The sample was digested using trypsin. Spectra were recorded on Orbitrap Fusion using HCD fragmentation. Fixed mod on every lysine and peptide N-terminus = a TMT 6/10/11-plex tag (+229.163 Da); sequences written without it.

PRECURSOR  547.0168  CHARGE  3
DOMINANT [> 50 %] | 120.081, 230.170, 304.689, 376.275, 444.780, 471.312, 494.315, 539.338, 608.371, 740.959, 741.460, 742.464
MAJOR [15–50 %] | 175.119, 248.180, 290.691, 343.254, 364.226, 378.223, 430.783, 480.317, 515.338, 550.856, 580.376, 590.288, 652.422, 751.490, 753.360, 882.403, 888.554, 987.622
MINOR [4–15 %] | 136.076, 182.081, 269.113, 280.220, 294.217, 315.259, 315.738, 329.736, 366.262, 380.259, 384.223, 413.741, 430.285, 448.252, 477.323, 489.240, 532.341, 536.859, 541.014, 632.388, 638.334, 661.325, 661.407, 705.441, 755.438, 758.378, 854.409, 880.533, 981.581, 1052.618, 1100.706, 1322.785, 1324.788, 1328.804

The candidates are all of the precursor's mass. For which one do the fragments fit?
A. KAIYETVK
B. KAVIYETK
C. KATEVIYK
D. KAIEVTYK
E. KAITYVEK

C, which is KATEVIYK.

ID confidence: firm
Ions assigned: 444.780 (b4++); 230.170 (whole tag); 539.338 (y2); 494.315 (b5++); 376.275 (y1); 652.422 (y3); 550.856 (b6++); 751.490 (y4); 987.622 (b5); 888.554 (b4); 380.259 (b3++); 136.076 (Imm-Y); 1052.618 (y7); 1100.706 (b6); 541.014 (precursor-H2O+++); 880.533 (y5); 632.388 (b7++); 329.736 (b2++); 981.581 (y6); 294.217 (b1++)